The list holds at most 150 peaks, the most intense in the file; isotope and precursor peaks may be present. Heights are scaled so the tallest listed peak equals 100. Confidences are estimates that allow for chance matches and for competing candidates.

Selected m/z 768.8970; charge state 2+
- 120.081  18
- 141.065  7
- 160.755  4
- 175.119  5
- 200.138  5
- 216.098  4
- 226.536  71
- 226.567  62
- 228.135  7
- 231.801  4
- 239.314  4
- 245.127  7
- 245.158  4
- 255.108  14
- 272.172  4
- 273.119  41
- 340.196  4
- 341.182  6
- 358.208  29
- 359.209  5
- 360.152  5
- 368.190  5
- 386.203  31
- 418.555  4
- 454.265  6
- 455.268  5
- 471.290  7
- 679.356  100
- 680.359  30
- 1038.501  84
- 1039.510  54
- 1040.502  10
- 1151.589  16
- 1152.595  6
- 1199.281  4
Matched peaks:
679.356 y5
1038.501 y8
1039.510 y8 M+1
273.119 b3
386.203 b4
680.359 y5 M+1
358.208 a4
120.081 immonium F
1151.589 y9
255.108 b3-H2O
245.127 a3
141.065 b2-H2O
228.135 internal NI
1152.595 y9 M+1
200.138 internal NI-CO
175.119 y1
368.190 b4-H2O
359.209 a4 M+1
216.098 internal TN
272.172 y2
Top candidate: GTNIIPFDPFYPR (very high)
Mods: none; Molecular formula: C74H105N17O19; Monoisotopic mass: 1535.7773 Da; Explained intensity: 70%; Protein match: Beta-mannosidase A (FOMPIDRAFT_63334, S8F5T1); Location: 366-378; Observed mass: 1535.779 Da

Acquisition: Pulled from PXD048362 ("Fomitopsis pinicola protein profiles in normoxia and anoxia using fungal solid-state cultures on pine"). Origin (species): Fomitopsis pinicola. Proteolysis was carried out with trypsin. The data come from Orbitrap Exploris 480.